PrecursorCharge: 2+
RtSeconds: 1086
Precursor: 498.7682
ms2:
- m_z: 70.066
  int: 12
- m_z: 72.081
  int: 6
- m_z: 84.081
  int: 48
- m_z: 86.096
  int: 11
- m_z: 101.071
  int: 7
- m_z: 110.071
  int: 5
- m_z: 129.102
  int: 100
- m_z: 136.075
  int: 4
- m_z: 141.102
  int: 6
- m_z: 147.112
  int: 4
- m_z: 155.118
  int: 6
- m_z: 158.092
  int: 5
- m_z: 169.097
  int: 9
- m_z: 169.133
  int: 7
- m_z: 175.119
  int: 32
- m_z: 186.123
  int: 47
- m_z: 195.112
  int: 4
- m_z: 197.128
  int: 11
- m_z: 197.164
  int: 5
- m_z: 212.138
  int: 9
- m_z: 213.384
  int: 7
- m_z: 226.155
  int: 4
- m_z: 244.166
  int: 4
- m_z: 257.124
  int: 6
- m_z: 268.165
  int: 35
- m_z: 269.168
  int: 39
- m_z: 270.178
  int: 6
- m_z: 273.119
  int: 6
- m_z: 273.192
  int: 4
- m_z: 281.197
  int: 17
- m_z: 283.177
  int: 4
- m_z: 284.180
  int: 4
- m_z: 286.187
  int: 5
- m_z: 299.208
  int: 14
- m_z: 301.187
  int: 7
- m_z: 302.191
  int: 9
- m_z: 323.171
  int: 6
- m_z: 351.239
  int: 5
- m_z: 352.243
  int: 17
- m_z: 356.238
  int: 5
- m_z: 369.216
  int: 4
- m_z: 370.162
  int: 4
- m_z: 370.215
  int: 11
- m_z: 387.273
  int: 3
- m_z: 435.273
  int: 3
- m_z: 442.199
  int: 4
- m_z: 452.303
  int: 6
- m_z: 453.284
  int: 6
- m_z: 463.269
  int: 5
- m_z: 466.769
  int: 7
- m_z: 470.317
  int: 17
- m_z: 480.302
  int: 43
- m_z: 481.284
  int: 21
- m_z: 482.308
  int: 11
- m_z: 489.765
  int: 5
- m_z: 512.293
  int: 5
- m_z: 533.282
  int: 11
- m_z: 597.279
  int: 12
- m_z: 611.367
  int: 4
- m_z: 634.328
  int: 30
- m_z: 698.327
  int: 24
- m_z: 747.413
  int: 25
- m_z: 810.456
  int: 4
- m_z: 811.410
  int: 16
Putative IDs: {"GKLTGM(+15.99)AFR": "99%"}
Modifications: oxidation on M6 | Formula: C43H73N13O12S | Calculated mass: 995.5222 Da | Precursor error: -0.4 ppm | Explained intensity: 38% | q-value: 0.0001 | Order not fixed by the main ion series: G1-K2, G5-F8
Interpreted peaks: 84.081 (K-NH3 immonium) | 186.123 (b2) | 175.119 (y1) | 634.328 (y6-CH4SO) | 747.413 (y7-CH4SO) | 698.327 (y6) | 281.197 (b3-H2O) | 811.410 (y7) | 299.208 (b3) | 597.279 (y5) | 533.282 (y5-CH4SO) | 86.096 (L/I immonium) | 169.097 (b2-NH3) | 466.769 (prec-CH4SO++) | 158.092 (y1-NH3) | 489.765 (prec-H2O++)

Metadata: Organism(s): Maribacter sp. MAR_2009_72. The study asks how particle-associated Maribacter strains degrade laminarin without a canonical polysaccharide utilization locus. Maribacter sp. MAR_2009_72 was grown on limiting casamino acids alone or with added laminarin, glucose or galactose, in triplicate cultures, and whole-cell proteomes were compared. Sample details: strain: MAR_2009_72 (DSM 29384); material: cells; medium: HaHa_100V with 0.3 g/L casamino acids; treatment: galactose; dose: 2 g/L; time: harvest at OD600 0.25. The proteins had been digested by trypsin. These are HCD spectra acquired on Q Exactive HF.